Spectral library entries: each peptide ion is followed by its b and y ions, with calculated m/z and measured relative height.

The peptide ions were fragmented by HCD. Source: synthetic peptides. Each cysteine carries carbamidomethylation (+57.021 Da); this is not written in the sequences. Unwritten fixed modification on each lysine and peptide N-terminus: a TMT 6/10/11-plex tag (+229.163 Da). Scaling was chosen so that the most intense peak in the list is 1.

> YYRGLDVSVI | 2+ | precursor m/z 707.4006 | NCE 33
```
> 132.102=0.040 [y1]
> 231.170=0.070 [y2]
> 318.202=0.010 [y3]
> 393.234=0.040 [b1]
> 441.755=0.030 [b5++]
> 499.269=1.000 [b6++]
> 548.803=0.120 [b7++]
> 556.297=0.010 [b2]
> 592.319=0.510 [b8++]
> 641.853=0.450 [b9++]
> 712.398=0.020 [b3]
> 997.530=0.050 [b6]
> 1021.568=0.030 [y9]
> 1096.599=0.030 [b7]
> 1183.631=0.060 [b8]
> 1282.699=0.010 [b9]
```

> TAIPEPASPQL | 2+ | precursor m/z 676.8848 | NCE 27
```
> 260.160=0.050 [y2]
> 357.213=1.000 [y3]
> 402.255=0.040 [b2]
> 444.245=0.150 [y4]
> 515.339=0.450 [b3]
> 612.335=0.140 [y6]
> 741.434=0.400 [b5]
> 838.430=0.050 [y8]
> 909.524=0.190 [b7]
> 996.556=0.700 [b8]
```

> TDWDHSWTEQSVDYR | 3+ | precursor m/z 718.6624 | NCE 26
```
> 175.119=0.060 [y1]
> 338.182=1.000 [y2]
> 442.709=0.390 [b5++]
> 446.245=0.130 [b2]
> 453.209=0.060 [y3]
> 486.225=0.600 [b6++]
> 552.278=0.030 [y4]
> 579.264=0.140 [b7++]
> 592.273=0.030 [y9++]
> 629.788=0.100 [b8++]
> 632.324=0.030 [b3]
> 635.789=0.030 [y10++]
> 639.310=0.130 [y5]
> 694.309=0.190 [b9++]
> 747.351=0.370 [b4]
> 758.339=0.170 [b10++]
> 767.368=0.180 [y6]
> 801.855=0.070 [b11++]
> 854.871=0.050 [y13++]
> 884.410=0.150 [b5]
> 896.411=0.240 [y7]
> 908.902=0.640 [b13++]
> 971.442=0.070 [b6]
> 997.458=0.460 [y8]
> 1183.538=0.270 [y9]
> 1270.570=0.220 [y10]
```

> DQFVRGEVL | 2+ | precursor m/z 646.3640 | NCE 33
```
> 132.102=0.070 [y1]
> 231.170=0.170 [y2]
> 345.197=0.630 [b1]
> 417.234=0.010 [y4]
> 438.250=0.460 [b5++]
> 466.761=0.080 [b6++]
> 473.256=0.140 [b2]
> 474.269=0.020 [y8++]
> 531.282=1.000 [b7++]
> 573.336=0.060 [y5]
> 580.817=0.520 [b8++]
> 620.324=0.240 [b3]
> 672.404=0.050 [y6]
> 719.393=0.220 [b4]
> 819.472=0.050 [y7]
> 947.531=0.260 [y8]
> 1061.558=0.020 [b7]
```

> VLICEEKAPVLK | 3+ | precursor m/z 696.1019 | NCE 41
```
> 329.239=0.690 [b1]
> 376.276=0.530 [y1]
> 442.323=0.570 [b2]
> 489.360=0.410 [y2]
> 555.407=0.330 [b3]
> 557.392=0.170 [y6++]
> 588.428=0.080 [y3]
> 621.913=0.120 [y7++]
> 665.894=0.460 [b7++]
> 685.481=1.000 [y4]
> 701.412=0.290 [b8++]
> 715.437=0.110 [b4]
> 749.939=0.070 [b9++]
> 756.518=0.290 [y5]
> 766.450=0.190 [y9++]
> 799.473=0.170 [b10++]
> 822.992=0.150 [y10++]
> 844.480=0.160 [b5]
> 856.015=0.060 [b11++]
> 879.534=0.260 [y11++]
> 973.523=0.190 [b6]
> 1113.776=0.020 [y6]
> 1330.781=0.030 [b7]
> 1401.818=0.020 [b8]
```

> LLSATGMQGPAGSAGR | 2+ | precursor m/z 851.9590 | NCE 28
```
> 175.119=0.140 [y1]
> 232.140=0.080 [y2]
> 303.178=0.090 [y3]
> 343.254=1.000 [b1]
> 447.231=0.080 [y5]
> 456.338=0.840 [b2]
> 518.268=0.060 [y6]
> 543.370=0.310 [b3]
> 614.407=0.290 [b4]
> 615.321=0.170 [y7]
> 672.342=0.390 [y8]
> 715.455=0.340 [b5]
> 772.477=0.130 [b6]
> 800.401=0.180 [y9]
> 903.517=0.160 [b7]
> 988.463=0.300 [y11]
> 1031.576=0.300 [b8]
> 1089.511=0.270 [y12]
> 1160.548=0.170 [y13]
> 1247.580=0.420 [y14]
> 1256.687=0.080 [b11]
> 1360.664=0.440 [y15]
```

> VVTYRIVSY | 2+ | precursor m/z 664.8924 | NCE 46
```
> 182.081=0.240 [y1]
> 269.113=0.180 [y2]
> 329.239=0.790 [b1]
> 424.763=0.250 [b5++]
> 428.307=0.810 [b2]
> 529.355=1.000 [b3]
> 637.367=0.110 [y5]
> 692.418=0.310 [b4]
> 800.430=0.070 [y6]
> 901.478=0.070 [y7]
> 1000.546=0.130 [y8]
```

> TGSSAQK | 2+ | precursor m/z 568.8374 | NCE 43
```
> 331.218=0.590 [b1]
> 376.276=1.000 [y1]
> 388.239=0.300 [b2]
> 475.271=0.330 [b3]
> 504.334=0.520 [y2]
> 562.303=0.700 [b4]
> 575.371=0.630 [y3]
> 633.341=0.550 [b5]
> 749.435=0.220 [y5]
> 761.399=0.710 [b6]
> 806.457=0.840 [y6]
```

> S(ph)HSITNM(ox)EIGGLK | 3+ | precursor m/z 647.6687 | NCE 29
```
> 311.133=0.010 [b3++]
> 367.675=0.010 [b4++]
> 376.276=0.340 [y1]
> 397.169=0.030 [b1]
> 475.221=0.120 [b6++]
> 489.360=0.190 [y2]
> 546.381=0.200 [y3]
> 548.738=0.200 [b7++]
> 603.403=1.000 [y4]
> 613.260=0.340 [b8++]
> 669.802=0.040 [b9++]
> 698.312=0.020 [b10++]
> 716.487=0.210 [y5]
> 726.823=0.030 [b11++]
> 734.344=0.040 [b4]
> 783.365=0.010 [b12++]
> 845.529=0.060 [y6]
> 949.434=0.020 [b6]
```

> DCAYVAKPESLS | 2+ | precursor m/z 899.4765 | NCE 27
```
> 345.197=0.320 [b1]
> 505.228=0.070 [b2]
> 532.261=0.220 [y5]
> 576.265=0.110 [b3]
> 633.849=1.000 [b7++]
> 739.328=0.190 [b4]
> 746.897=0.480 [b9++]
> 790.413=0.370 [b10++]
> 838.397=0.260 [b5]
> 846.955=0.670 [b11++]
> 889.519=0.130 [y6]
> 909.434=0.150 [b6]
> 960.556=0.190 [y7]
> 1059.625=0.120 [y8]
> 1222.688=0.080 [y9]
> 1266.692=0.140 [b7]
> 1293.725=0.040 [y10]
> 1453.756=0.110 [y11]
```

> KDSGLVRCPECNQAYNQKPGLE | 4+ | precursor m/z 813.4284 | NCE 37
```
> 148.060=0.130 [y1]
> 261.145=0.230 [y2]
> 294.218=0.070 [b1++]
> 318.166=0.090 [y3]
> 351.731=0.620 [b2++]
> 395.247=0.040 [b3++]
> 405.592=0.070 [b7+++]
> 415.219=1.000 [y4]
> 423.758=0.030 [b4++]
> 480.300=0.100 [b5++]
> 491.287=0.030 [b9+++]
> 529.834=0.080 [b6++]
> 534.301=0.100 [b10+++]
> 587.428=0.060 [b1]
> 587.644=0.060 [b11+++]
> 607.885=0.070 [b7++]
> 625.659=0.380 [b12+++]
> 668.345=0.980 [b13+++]
> 687.900=0.050 [b8++]
> 692.024=0.670 [b14+++]
> 702.455=0.240 [b2]
> 736.426=0.050 [b9++]
> 746.378=0.120 [b15+++]
> 772.477=0.330 [y5]
> 784.393=0.060 [b16+++]
> 800.948=0.120 [b10++]
> 880.963=0.040 [b11++]
> 900.535=0.110 [y6]
> 946.165=0.330 [b18+++]
> 997.523=0.070 [b20+++]
> 1002.014=0.230 [b13++]
> 1014.578=0.210 [y7]
> 1037.532=0.310 [b14++]
> 1119.064=0.070 [b15++]
> 1176.085=0.090 [b16++]
> 1177.641=0.130 [y8]
> 1240.115=0.080 [b17++]
```